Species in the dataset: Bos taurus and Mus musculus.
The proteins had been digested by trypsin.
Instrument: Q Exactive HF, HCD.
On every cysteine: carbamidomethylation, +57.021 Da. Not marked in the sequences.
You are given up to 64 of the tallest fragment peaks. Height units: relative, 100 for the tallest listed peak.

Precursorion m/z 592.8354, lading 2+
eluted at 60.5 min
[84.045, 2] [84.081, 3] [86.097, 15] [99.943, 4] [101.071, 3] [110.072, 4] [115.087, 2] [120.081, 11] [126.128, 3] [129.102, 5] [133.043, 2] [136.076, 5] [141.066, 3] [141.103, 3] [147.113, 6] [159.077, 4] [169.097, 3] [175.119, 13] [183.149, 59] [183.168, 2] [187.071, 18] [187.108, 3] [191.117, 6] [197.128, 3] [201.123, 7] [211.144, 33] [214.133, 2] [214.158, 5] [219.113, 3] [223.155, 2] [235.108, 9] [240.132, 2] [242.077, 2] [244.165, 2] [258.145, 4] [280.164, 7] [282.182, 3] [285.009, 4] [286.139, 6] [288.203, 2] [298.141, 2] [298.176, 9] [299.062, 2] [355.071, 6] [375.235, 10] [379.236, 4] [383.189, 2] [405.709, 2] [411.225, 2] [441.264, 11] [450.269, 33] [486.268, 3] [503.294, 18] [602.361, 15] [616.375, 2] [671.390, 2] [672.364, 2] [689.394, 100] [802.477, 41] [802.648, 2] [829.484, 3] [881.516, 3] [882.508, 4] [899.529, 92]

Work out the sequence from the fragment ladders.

Precursor (2+) at m/z 592.8354: neutral mass 1183.656 Da.

y series | from C-terminus | start H2O + H+ (19.018):
y1 175.119: +156.101 = R
y2 288.203: +113.084 = L/I
y3 375.235: +87.032 = S
y4 503.294: +128.059 = Q
y5 602.361: +99.067 = V
y6 689.394: +87.033 = S
y7 802.477: +113.083 = L/I
y8 899.529: +97.052 = P
Interval from the last y ion to the full peptide (MH+): 285.13 = a gap, perhaps E + R, or V + W

With a proton (1.007) as the starting point, the b ladder from the N-terminus reads:
b(n) 187.071: +186.064 = a gap, perhaps W, or A + D, or E + G
b(n) 286.139: +99.068 = V
b(n) 383.189: +97.050 = P

Combined: <186.064>VPLSVQSLR. These steps give only the mass of each gap. Any L could be I.

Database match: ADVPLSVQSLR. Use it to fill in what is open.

186.064 = AD (calculated 186.064)
Its calculated mass is 1183.656 Da, and the precursor gives 1183.656.

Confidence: 0.99
Annotated peaks: 689.394 [y6+]; 899.529 [y8+]; 183.149 [internal PL-CO]; 802.477 [y7+]; 450.269 [y8++]; 211.144 [internal PL]; 187.071 [b2+]; 503.294 [y4+]; 86.097 [imm(L/I)]; 602.361 [y5+]; 175.119 [y1+]; 441.264 [y8-H2O++]; 375.235 [y3+]; 298.176 [internal PLS]; 201.123 [internal LS]; 280.164 [internal PLS-H2O]; 286.139 [b3+]; 159.077 [a2+]; 882.508 [y8-NH3+]; 258.145 [a3+]; 197.128 [internal VP]; 486.268 [y4-NH3+]; 881.516 [y8-H2O+]; 101.071 [imm(Q)]; 169.097 [internal SV-H2O]; 187.108 [internal SV]; 84.045 [imm(Q-NH3)]; 671.390 [y6-H2O+]; 288.203 [y2+]; 672.364 [y6-NH3+]; 383.189 [b4+]